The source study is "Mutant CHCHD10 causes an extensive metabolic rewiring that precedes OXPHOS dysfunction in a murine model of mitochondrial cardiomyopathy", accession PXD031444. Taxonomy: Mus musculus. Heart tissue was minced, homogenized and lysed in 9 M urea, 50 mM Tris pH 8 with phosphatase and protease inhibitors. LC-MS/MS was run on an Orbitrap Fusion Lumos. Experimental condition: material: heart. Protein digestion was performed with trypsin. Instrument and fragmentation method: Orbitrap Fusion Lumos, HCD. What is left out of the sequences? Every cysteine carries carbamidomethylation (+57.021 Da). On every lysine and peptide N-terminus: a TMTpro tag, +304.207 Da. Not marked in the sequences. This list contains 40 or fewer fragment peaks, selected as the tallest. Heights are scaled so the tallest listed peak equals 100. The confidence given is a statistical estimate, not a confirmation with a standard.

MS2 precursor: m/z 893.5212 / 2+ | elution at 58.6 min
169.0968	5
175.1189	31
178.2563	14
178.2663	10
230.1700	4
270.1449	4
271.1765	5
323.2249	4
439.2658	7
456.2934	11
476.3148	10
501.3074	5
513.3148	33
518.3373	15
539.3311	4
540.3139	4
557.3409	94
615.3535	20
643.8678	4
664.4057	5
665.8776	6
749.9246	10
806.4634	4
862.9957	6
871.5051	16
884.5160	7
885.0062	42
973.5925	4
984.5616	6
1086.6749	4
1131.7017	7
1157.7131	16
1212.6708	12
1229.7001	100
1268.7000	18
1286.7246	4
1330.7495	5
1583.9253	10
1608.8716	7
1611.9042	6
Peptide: GRPCLILDTPALR
Match probability: 99%
Calculated mass: 1785.0256 Da | Matched intensity: 71% | Backbone bonds with an ion: 5 of 12 | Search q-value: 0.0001 | Protein: Nebulette (Nebl, B7ZCI2) | Position in protein: 759-771 | Species: Mus musculus
Peak annotations: 169.0968 is int. PA; 175.1189 is y1; 270.1449 is int. TPA; 271.1765 is y2-NH3; 439.2658 is y4-NH3; 456.2934 is y4; 518.3373 is b2; 539.3311 is y5-H2O; 540.3139 is y5-NH3; 557.3409 is y5; 615.3535 is b8++; 665.8776 is b9++; 749.9246 is b11++; 806.4634 is b12++; 884.5160 is parent-H2O++; 885.0062 is parent-NH3++; 984.5616 is b6-NH3; 1212.6708 is b8-NH3; 1229.7001 is b8; 1268.7000 is y11; 1330.7495 is b9